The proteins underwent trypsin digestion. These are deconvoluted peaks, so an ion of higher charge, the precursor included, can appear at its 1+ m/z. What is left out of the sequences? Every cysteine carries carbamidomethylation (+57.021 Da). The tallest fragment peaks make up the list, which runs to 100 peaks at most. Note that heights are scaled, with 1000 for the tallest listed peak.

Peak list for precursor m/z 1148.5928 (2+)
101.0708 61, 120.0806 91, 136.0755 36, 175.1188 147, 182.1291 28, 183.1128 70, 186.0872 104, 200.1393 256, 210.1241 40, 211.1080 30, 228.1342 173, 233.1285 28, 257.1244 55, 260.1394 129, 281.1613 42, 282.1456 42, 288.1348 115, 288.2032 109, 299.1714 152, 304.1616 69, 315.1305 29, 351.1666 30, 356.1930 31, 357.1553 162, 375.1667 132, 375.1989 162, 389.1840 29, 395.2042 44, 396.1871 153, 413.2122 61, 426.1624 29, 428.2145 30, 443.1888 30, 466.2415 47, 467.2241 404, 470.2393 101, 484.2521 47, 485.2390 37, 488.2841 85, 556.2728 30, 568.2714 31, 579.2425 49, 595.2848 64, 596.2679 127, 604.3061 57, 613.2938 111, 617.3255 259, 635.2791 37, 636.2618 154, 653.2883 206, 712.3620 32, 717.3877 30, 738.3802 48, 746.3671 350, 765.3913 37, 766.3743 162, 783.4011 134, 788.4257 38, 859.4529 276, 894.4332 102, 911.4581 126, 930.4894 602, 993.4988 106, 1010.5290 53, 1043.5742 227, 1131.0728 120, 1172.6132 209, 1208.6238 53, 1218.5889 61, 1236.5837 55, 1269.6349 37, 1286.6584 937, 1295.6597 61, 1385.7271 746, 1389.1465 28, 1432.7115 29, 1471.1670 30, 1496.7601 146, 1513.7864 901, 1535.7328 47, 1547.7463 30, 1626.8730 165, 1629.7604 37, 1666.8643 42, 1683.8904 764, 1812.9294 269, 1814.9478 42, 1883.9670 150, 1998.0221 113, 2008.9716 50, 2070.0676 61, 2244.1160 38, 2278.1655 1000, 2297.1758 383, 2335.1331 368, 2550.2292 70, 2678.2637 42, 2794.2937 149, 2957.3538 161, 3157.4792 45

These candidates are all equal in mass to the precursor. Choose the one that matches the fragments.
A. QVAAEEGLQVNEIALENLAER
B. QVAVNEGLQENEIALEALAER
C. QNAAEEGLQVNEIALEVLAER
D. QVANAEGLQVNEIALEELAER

(D)
Matched fragment ions of the b and y series: 7 for A, 7 for B, 4 for C and 26 for D.

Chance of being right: 0.99
Fragment assignments: 101.0708: a1, 175.1188: y1, 186.0872: AN internal, 200.1393: a2, 210.1241: b2-H2O, 211.1080: b2-NH3, 228.1342: b2, 257.1244: ANA internal, 281.1613: b3-H2O, 282.1456: b3-NH3, 299.1714: b3, 304.1616: y2, 315.1305: NAE internal, 356.1930: VANA internal, 375.1989: y3, 395.2042: b4-H2O, 396.1871: b4-NH3, 413.2122: b4, 428.2145: EGLQ internal, 466.2415: b5-H2O, 467.2241: b5-NH3, 484.2521: b5, 488.2841: y4, 595.2848: b6-H2O, 596.2679: b6-NH3, 613.2938: b6, 617.3255: y5, 653.2883: b7-NH3, 746.3671: y6, 765.3913: b8-H2O, 766.3743: b8-NH3, 783.4011: b8, 859.4529: y7, 894.4332: b9-NH3, 911.4581: b9, 930.4894: y8, 993.4988: b10-NH3, 1010.5290: b10, 1043.5742: y9, 1172.6132: y10, 1236.5837: b12-NH3, 1269.6349: y11-NH3, 1286.6584: y11, 1385.7271: y12, 1496.7601: y13-NH3, 1513.7864: y13, 1626.8730: y14, 1666.8643: y15-NH3, 1683.8904: y15, 1812.9294: y16, 1883.9670: y17, 1998.0221: y18